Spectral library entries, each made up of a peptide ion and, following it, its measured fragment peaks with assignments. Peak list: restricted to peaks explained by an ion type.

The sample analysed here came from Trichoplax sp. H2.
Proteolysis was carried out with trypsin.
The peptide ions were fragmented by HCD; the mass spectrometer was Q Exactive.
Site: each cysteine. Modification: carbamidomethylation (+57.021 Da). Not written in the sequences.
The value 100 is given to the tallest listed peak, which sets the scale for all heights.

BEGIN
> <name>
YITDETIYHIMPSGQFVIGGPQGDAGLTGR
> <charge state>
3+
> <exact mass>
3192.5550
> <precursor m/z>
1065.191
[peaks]
* 219.15 4 (internal FV-CO)
* 226.12 7 (internal PQ)
* 232.14 8 (y2)
* 247.14 3 (internal FV)
* 249.16 34 (a2)
* 277.15 13 (b2)
* 283.14 4 (internal GPQ)
* 333.19 12 (y3)
* 370.17 25 (internal PSGQ)
* 414.21 4 (internal IYH)
* 477.73 4 (y10-NH3^2+)
* 486.25 33 (y10^2+)
* 503.29 13 (y5)
* 514.76 10 (y11^2+)
* 517.24 10 (internal PSGQF)
* 543.27 7 (y12^2+)
* 574.33 37 (y6)
* 599.81 9 (y13^2+)
* 616.31 14 (b10-H2O^2+)
* 689.35 3 (y7)
* 705.31 3 (b6-H2O)
* 746.38 20 (y8)
* 818.40 3 (b7-H2O)
* 874.43 3 (y9)
* 875.42 4 (b15^2+)
* 948.94 7 (b16^2+)
* 949.44 9 (b16^2+ 13C)
* 971.49 30 (y10)
* 1028.50 29 (y11)
* 1085.53 100 (y12)
* 1136.51 7 (b9)
* 1198.61 44 (y13)
* 1249.61 12 (b10)
* 1297.68 13 (y14)
* 1380.65 27 (b11)
* 1381.65 31 (b11 13C)
* 1444.75 4 (y15)
END
Match confidence: near certain, 99%

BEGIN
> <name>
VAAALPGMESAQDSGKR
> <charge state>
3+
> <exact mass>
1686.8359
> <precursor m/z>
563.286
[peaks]
* 84.04 12 (imm E-H2O)
* 84.08 21 (imm K-NH3)
* 86.10 100 (imm L/I)
* 101.07 8 (imm Q)
* 104.05 7 (imm M)
* 115.09 4 (internal AA-CO)
* 127.09 4 (internal PG-CO)
* 143.08 16 (internal AA)
* 143.12 43 (a2)
* 145.06 4 (internal SG)
* 155.08 18 (internal PG)
* 158.09 3 (y1-NH3)
* 171.11 49 (b2)
* 175.12 36 (y1)
* 214.12 17 (internal AAA)
* 242.15 20 (b3)
* 261.09 4 (internal ME)
* 313.19 6 (b4)
* 327.20 8 (internal AAAL)
* 415.16 7 (internal PGME)
* 447.27 7 (y4)
* 631.79 76 (y12^2+)
* 688.33 15 (y13^2+)
* 690.35 4 (y6)
* 761.38 6 (y7)
* 848.41 17 (y8)
END
Match confidence: near certain, 99%

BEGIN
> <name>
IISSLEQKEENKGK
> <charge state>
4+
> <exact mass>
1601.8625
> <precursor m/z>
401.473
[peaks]
* 129.10 74 (y1-H2O)
* 130.09 10 (y1-NH3)
* 147.08 41 (internal SS-CO)
* 147.11 11 (y1)
* 173.13 51 (internal IS-CO)
* 175.07 30 (internal SS)
* 183.11 3 (internal IS-H2O)
* 186.12 4 (y2-H2O)
* 199.18 100 (a2)
* 201.12 21 (internal IS)
* 204.13 41 (y2)
* 215.14 12 (internal LE-CO)
* 227.18 17 (b2)
* 240.10 4 (internal EQ-H2O)
* 243.13 11 (internal LE)
* 258.11 5 (internal EQ)
* 332.23 9 (y3)
* 416.73 4 (y7^2+)
* 446.27 9 (y4)
* 471.76 16 (y8-H2O^2+)
* 472.25 28 (y8-NH3^2+)
* 480.75 3 (y8^2+)
* 536.27 43 (y9-H2O^2+)
* 545.28 18 (y9^2+)
* 575.31 12 (y5)
* 592.82 4 (y10-H2O^2+)
* 593.31 4 (y10-NH3^2+)
* 593.81 5 (y10-NH3^2+ 13C)
* 601.82 41 (y10^2+)
* 636.33 3 (b11^2+)
* 636.83 5 (y11-NH3^2+)
* 645.34 31 (y11^2+)
* 680.34 10 (y12-NH3^2+)
* 686.35 3 (y6-H2O)
* 688.85 38 (y12^2+)
* 704.35 21 (y6)
* 832.45 9 (y7)
* 943.48 4 (y8-NH3)
* 960.51 3 (y8)
END
Match confidence: near certain, 99%